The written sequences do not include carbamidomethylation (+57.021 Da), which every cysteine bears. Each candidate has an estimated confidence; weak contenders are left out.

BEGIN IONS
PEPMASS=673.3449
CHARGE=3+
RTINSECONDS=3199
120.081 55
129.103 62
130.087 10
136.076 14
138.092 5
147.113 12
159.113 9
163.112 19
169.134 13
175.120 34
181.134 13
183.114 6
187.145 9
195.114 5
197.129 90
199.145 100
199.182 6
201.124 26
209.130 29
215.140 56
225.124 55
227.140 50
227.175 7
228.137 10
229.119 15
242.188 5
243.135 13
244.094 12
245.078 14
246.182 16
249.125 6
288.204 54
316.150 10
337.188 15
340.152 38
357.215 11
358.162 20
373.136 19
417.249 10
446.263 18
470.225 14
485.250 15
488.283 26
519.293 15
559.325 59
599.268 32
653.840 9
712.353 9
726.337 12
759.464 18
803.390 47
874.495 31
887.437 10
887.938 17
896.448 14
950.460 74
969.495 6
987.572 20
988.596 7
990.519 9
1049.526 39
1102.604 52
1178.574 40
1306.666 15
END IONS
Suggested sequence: (+26)-VTQDELKEVFEDAAEIR, 85%
Mods: an acetaldehyde adduct on the N-terminus
Theoretical neutral mass: 2017.0004 Da
Precursor error: +6.2 ppm
Explained intensity: 68%
Organism: Homo sapiens
Measured neutral mass: 2017.013 Da
Ions assigned: 120.081 F immonium; 175.120 y(1)+; 199.145 a(2)+; 201.124 internal EV-CO; 209.130 y(3)++; 215.140 internal EL-CO; 225.124 internal EL-H2O; 227.140 b(2)+; 229.119 internal EV; 242.188 internal LK; 243.135 internal EL; 244.094 internal QD; 245.078 internal DE; 288.204 y(2)+; 337.188 b(3)-H2O+; 340.152 internal DEL-H2O; 357.215 internal KEV; 358.162 internal DEL; 373.136 internal QDE; 417.249 y(3)+; 470.225 b(4)+; 485.250 b(8)++; 488.283 y(4)+; 559.325 y(5)+; 599.268 b(5)+; 653.840 y(11)++; 712.353 b(6)+; 803.390 y(7)+; 887.437 y(15)-H2O++; 887.938 y(15)-NH3++; 896.448 y(15)++; 950.460 y(8)+; 969.495 b(8)+; 1049.526 y(9)+; 1178.574 y(10)+; 1306.666 y(11)+

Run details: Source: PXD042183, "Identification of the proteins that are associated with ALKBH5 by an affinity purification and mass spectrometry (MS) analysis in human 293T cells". Sampled organism(s): Homo sapiens. Experimental condition: strain: HEK293T; material: nuclear extract; genotype: overexpression of HA-tagged ALKBH5; treatment: anti-HA affinity purification (bait HA-ALKBH5); medium: DMEM with 10% fetal bovine serum; extract: anti-HA immunoprecipitate, in-gel. Digestion protease: trypsin. The instrument was Q Exactive, and the fragmentation method was HCD.